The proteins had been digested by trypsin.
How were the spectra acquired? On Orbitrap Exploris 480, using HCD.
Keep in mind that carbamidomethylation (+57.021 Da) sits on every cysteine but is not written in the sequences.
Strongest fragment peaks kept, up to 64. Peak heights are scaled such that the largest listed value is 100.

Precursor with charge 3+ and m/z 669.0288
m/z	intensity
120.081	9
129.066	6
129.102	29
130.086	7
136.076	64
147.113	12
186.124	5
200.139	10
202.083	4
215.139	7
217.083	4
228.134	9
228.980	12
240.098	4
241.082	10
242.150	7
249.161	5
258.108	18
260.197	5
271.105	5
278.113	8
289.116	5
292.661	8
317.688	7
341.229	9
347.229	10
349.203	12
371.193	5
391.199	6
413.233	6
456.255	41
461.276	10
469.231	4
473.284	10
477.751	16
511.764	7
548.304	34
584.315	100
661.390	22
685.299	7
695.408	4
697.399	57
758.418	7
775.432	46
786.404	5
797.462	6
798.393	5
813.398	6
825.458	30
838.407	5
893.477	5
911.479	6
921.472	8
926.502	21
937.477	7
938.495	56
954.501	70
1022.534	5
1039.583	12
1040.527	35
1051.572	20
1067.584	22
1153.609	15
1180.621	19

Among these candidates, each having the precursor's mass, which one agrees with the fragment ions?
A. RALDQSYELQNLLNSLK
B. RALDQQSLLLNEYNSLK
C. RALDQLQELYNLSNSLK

Choice C, RALDQLQELYNLSNSLK. Matches among the b and y ions: 8 for A, 8 for B and 21 for C.

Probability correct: 0.99
Peak annotations: 129.10 (y_1-18), 130.09 (y_1-17), 136.08 (Y immonium), 147.11 (y_1), 200.14 (internal-NL-28), 202.08 (internal-SN), 228.13 (internal-NL), 240.10 (internal-QE-18), 242.15 (internal-QL), 258.11 (internal-QE), 260.20 (y_2), 271.11 (internal-SNS-18), 278.11 (internal-YN), 289.12 (internal-SNS), 292.66 (b_5^2+), 341.23 (b_3), 347.23 (y_3), 349.20 (b_6^2+), 371.19 (internal-LQE), 391.20 (internal-LYN), 413.23 (b_7^2+), 456.26 (b_4), 461.28 (y_4), 477.75 (b_8^2+), 548.30 (y_5), 584.32 (b_5), 661.39 (y_6), 697.40 (b_6), 775.43 (y_7), 797.46 (a_7), 825.46 (b_7), 921.47 (y_8-17), 926.50 (a_8), 937.48 (b_8-17), 938.50 (y_8), 954.50 (b_8), 1039.58 (a_9), 1051.57 (y_9), 1067.58 (b_9), 1180.62 (y_10)